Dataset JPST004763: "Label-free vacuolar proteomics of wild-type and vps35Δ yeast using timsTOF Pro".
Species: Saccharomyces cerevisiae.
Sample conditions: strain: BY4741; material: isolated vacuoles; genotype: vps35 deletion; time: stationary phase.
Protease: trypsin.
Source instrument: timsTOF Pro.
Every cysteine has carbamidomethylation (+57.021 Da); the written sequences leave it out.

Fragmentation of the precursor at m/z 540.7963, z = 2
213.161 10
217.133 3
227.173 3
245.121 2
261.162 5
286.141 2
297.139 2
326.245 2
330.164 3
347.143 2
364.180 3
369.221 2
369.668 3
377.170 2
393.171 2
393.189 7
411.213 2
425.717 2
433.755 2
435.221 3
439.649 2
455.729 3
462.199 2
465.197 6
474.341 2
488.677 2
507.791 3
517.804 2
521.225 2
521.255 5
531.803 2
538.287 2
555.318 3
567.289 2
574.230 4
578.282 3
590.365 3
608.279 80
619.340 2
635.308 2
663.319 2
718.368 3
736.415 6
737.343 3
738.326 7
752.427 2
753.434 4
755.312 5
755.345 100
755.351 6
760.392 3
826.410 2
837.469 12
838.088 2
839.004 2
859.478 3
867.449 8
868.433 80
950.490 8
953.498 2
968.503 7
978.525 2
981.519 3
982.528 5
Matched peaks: 393.189 = y3 +MSR; 521.255 = y4 +Q; 608.279 = y5 +S; 755.351 = y6 +F; 868.433 = y7 +I; 981.519 = y8 +L; 213.161 = b2 +VL; 326.245 = b3 +I; 245.121 = y2-NH3; 737.343 = y6-H2O; 738.326 = y6-NH3; 369.668 = y6-NH3 2+; 425.717 = y7-H2O 2+; 261.162 = internal-IF
Best candidate: VLIFSQMSR
Confidence in the match: 99%
Alternatives: none close
Monoisotopic mass: 1079.5798 Da; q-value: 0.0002; Precursor neutral mass: 1079.578 Da; Stretches of unproven order: M7-R9